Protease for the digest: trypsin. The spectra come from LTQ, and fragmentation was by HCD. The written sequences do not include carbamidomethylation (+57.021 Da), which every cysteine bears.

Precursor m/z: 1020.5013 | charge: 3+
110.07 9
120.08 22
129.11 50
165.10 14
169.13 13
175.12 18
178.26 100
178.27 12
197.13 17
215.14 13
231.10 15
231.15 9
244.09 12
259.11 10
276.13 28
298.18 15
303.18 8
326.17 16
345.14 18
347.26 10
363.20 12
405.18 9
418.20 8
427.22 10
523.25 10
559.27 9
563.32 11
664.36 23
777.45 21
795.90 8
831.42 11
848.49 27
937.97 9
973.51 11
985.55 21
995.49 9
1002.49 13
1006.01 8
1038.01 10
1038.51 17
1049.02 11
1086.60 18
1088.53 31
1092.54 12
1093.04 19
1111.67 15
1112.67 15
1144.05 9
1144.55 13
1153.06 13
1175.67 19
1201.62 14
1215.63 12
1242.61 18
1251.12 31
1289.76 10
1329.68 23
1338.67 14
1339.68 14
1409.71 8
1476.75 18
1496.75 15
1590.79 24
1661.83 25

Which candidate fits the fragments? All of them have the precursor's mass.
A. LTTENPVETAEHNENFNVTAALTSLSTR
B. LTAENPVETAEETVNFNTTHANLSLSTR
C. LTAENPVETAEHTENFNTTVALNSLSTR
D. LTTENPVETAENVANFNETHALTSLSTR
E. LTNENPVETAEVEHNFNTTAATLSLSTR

D

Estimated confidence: 99%
Annotated peaks:
immonium H: 110.07
immonium F: 120.08
y(1): 175.12
b(2)-H2O: 197.13
b(2): 215.14
TE internal: 231.10
EN internal: 244.09
b(3)-H2O: 298.18
PVE internal: 326.17
TEN internal: 345.14
y(3): 363.20
b(4)-H2O: 427.22
b(5): 559.27
y(5): 563.32
y(6): 664.36
y(7): 777.45
y(14)^2: 795.90
y(15)^2: 831.42
y(8): 848.49
y(17)^2: 937.97
y(9): 985.55
y(18)^2: 1002.49
y(19)^2: 1038.01
b(10)-H2O: 1038.51
y(10): 1086.60
y(20)^2: 1088.53
y(21)-H2O^2: 1144.05
y(21)-NH3^2: 1144.55
y(21)^2: 1153.06
y(11): 1215.63
y(23)-NH3^2: 1242.61
y(23)^2: 1251.12
y(12): 1329.68
y(13): 1476.75
y(14): 1590.79
y(15): 1661.83